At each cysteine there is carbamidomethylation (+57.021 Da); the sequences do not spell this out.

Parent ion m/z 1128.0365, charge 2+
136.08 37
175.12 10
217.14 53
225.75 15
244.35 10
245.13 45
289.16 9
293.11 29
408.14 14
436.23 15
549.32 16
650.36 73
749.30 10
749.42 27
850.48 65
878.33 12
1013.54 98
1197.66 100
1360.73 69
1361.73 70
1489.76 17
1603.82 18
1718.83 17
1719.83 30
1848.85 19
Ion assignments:
m/z 1197.66: y10
m/z 1013.54: y8
m/z 650.36: y5
m/z 1361.73: y11 13C
m/z 1360.73: y11
m/z 850.48: y7
m/z 217.14: a2
m/z 245.13: b2
m/z 136.08: imm(Y)
m/z 1719.83: y14 13C
m/z 293.11: int(YE)
m/z 749.42: y6
m/z 1603.82: y13
m/z 1489.76: y12
m/z 1718.83: y14
m/z 549.32: y4
m/z 436.23: y3
m/z 408.14: int(YED)
m/z 878.33: b7-NH3
m/z 175.12: y1
m/z 289.16: y2
Ranking:
- MLYEDNEYALYTVTLFNR: near certain
Bond coverage: 14 of 17 | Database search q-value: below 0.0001 | Neutral mass: 2254.058 Da

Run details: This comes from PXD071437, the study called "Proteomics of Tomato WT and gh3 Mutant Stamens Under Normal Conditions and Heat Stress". The sample derives from Solanum lycopersicum. Sample conditions: strain: Micro-Tom; material: stamens from 10 mm floral buds. Protein cleavage by trypsin. Acquisition was done on Q Exactive.